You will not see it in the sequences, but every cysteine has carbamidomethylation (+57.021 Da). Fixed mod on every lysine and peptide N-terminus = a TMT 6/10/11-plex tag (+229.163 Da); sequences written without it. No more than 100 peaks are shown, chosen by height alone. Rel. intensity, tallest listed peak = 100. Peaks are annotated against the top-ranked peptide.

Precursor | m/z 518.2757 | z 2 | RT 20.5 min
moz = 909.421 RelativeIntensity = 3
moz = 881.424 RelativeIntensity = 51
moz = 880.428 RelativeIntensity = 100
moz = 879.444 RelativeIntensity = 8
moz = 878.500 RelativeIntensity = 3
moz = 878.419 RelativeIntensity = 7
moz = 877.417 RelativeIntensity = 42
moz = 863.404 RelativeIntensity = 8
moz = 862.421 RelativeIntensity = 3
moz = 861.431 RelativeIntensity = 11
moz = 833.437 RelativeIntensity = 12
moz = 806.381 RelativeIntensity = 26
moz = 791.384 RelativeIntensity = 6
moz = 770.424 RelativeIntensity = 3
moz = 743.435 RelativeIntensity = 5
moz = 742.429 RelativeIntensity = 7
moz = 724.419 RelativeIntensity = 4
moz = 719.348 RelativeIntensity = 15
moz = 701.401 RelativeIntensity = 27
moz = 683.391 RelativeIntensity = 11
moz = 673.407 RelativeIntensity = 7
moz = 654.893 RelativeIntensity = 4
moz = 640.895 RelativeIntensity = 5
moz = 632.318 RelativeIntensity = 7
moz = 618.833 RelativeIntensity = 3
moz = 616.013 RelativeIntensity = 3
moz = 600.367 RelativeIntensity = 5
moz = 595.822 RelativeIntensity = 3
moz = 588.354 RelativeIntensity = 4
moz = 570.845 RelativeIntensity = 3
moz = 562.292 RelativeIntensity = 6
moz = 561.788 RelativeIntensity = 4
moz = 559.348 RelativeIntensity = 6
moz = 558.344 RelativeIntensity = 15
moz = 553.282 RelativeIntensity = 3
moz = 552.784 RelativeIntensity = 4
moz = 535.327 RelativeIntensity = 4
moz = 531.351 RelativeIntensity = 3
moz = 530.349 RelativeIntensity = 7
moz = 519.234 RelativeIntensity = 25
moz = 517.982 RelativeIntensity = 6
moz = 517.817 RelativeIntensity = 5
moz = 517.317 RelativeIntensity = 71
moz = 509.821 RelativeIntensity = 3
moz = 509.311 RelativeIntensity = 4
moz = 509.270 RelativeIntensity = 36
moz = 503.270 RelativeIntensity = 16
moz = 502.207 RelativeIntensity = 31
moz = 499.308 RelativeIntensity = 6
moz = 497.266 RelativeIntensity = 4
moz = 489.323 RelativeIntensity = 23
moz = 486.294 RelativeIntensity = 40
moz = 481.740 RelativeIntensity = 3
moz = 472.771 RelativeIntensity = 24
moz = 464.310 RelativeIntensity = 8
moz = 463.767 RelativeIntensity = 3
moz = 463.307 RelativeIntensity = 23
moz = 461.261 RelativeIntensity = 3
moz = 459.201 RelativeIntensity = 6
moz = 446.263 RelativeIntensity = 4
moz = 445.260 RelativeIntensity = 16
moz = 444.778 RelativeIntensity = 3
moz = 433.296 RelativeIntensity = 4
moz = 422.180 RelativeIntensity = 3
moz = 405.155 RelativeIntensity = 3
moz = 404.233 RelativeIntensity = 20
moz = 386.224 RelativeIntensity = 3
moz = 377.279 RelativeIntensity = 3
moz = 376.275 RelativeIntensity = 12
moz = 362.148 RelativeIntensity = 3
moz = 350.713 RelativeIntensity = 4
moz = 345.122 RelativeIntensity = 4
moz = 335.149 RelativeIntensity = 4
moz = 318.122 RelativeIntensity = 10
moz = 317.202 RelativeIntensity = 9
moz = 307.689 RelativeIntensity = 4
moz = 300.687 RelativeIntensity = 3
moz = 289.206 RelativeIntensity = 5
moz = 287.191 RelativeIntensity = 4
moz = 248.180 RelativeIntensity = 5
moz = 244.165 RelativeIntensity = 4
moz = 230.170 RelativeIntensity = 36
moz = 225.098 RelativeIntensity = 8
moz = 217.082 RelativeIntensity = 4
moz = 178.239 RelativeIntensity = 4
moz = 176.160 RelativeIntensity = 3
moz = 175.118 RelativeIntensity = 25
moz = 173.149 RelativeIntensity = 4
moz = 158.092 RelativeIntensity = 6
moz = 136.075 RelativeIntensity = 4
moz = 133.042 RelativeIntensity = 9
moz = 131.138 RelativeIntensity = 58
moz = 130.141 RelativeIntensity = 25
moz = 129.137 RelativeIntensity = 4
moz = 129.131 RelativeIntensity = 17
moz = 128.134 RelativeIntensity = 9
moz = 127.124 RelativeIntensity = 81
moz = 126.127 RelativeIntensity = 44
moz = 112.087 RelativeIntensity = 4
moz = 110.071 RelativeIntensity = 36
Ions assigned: 112.087: Imm-R-NH3; 126.127: tag reporter; 127.124: tag reporter; 128.134: tag reporter; 129.131: tag reporter; 129.137: tag reporter; 130.141: tag reporter; 131.138: tag reporter; 133.042: Imm-C(cam); 158.092: y1-NH3; 175.118: y1; 230.170: cleaved tag; 289.206: a1; 317.202: b1; 318.122: y2-NH3; 335.149: y2; 345.122: int PSC; 386.224: b2-H2O; 404.233: b2; 405.155: y3-NH3; 422.180: y3; 489.323: a3; 499.308: b3-H2O; 502.207: y4-NH3; 509.270: p-H2O²⁺; 632.318: y5; 673.407: a5; 683.391: b5-H2O; 701.401: b5; 719.348: y6; 833.437: a6; 861.431: b6
Proposed peptide: SSLPSCR
Assignment confidence: good
Theoretical neutral mass: 1034.5382 Da | Precursor error: -1.3 ppm | Bonds covered: 5 of 6 | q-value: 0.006 | Species: Felis catus

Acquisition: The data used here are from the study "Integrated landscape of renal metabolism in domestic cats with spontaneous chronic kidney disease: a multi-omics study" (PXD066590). The origin of the sample is Felis catus. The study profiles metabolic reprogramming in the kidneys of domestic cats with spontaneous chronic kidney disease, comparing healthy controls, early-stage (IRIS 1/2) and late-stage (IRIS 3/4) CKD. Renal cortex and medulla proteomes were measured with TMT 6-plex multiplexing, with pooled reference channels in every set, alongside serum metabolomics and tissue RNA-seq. Tissue bead-beaten in RIPA, spiked with beta-lactoglobulin, reduced, alkylated, acetone precipitated, trypsin/Lys-C digested, TMT 6-plex labelled, pooled, RP and SCX cleaned; nanoLC-MS/MS on Orbitrap Fusion Lumos, three injections per TMT set. Recorded for this sample: material: kidney medulla. Cleavage enzyme: trypsin. MS used: Orbitrap Fusion Lumos.